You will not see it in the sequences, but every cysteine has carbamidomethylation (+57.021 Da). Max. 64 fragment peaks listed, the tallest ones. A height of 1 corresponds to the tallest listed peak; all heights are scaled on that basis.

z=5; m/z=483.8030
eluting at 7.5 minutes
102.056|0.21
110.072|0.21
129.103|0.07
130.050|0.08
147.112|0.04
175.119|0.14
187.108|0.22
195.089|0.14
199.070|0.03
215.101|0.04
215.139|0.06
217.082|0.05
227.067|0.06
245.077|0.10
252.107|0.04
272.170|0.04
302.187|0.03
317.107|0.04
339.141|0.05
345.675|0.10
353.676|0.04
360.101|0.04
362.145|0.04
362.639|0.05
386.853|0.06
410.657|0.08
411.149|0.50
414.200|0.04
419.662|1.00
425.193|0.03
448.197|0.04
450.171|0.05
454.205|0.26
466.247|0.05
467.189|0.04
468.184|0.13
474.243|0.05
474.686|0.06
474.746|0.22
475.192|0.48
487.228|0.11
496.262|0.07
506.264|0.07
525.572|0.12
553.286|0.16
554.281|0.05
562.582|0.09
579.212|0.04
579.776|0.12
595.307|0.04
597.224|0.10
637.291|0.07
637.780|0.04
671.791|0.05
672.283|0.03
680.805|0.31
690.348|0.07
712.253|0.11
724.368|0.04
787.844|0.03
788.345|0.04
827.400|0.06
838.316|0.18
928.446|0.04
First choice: GHGSEEDEDVSDGHHHHGPSHR
Match probability: 99%
Modified residues: none
Formula: C96H135N37O38
Calculated mass: 2413.9769 Da
Cleavages seen: 16 of 21
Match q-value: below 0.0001
Species: Homo sapiens
Observed mass: 2413.979 Da
Stretches of unproven order: G1-H2, G13-H15, P19-H21
Explained peaks:
102.056|0.21 (immonium E)
110.072|0.21 (immonium H)
129.103|0.07 (n/a)
130.050|0.08 (n/a)
147.112|0.04 (n/a)
175.119|0.14 (y1)
187.108|0.22 (n/a)
195.089|0.14 (b2)
199.070|0.03 (n/a)
215.101|0.04 (n/a)
215.139|0.06 (n/a)
217.082|0.05 (n/a)
227.067|0.06 (n/a)
245.077|0.10 (n/a)
252.107|0.04 (b3)
272.170|0.04 (n/a)
302.187|0.03 (n/a)
317.107|0.04 (n/a)
339.141|0.05 (b4)
345.675|0.10 (y6++)
353.676|0.04 (n/a)
360.101|0.04 (int DED)
362.145|0.04 (n/a)
362.639|0.05 (n/a)
386.853|0.06 (y10+++)
410.657|0.08 (n/a)
411.149|0.50 (n/a)
414.200|0.04 (y7++)
419.662|1.00 (n/a)
425.193|0.03 (y11+++)
448.197|0.04 (n/a)
450.171|0.05 (b5-H2O)
454.205|0.26 (y12+++)
466.247|0.05 (n/a)
467.189|0.04 (n/a)
468.184|0.13 (b5)
474.243|0.05 (n/a)
474.686|0.06 (n/a)
474.746|0.22 (n/a)
475.192|0.48 (n/a)
487.228|0.11 (y13+++)
496.262|0.07 (y4)
506.264|0.07 (n/a)
525.572|0.12 (y14+++)
553.286|0.16 (y5)
554.281|0.05 (n/a)
562.582|0.09 (n/a)
579.212|0.04 (b6-H2O)
579.776|0.12 (y10++)
595.307|0.04 (n/a)
597.224|0.10 (b6)
637.291|0.07 (y11++)
637.780|0.04 (n/a)
671.791|0.05 (y12-H2O++)
672.283|0.03 (y12-NH3++)
680.805|0.31 (y12++)
690.348|0.07 (y6)
712.253|0.11 (b7)
724.368|0.04 (n/a)
787.844|0.03 (y14++)
788.345|0.04 (y14++ isotope)
827.400|0.06 (y7)
838.316|0.18 (n/a)
928.446|0.04 (n/a)

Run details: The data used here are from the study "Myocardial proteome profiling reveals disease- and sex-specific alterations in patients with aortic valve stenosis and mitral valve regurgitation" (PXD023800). The sample comes from Homo sapiens. Experimental condition: run type: pooled QC; method: Q Exactive HF-X, label-free data-dependent acquisition, unfractionated. The digest was prepared with trypsin. The experiment used HCD for fragmentation.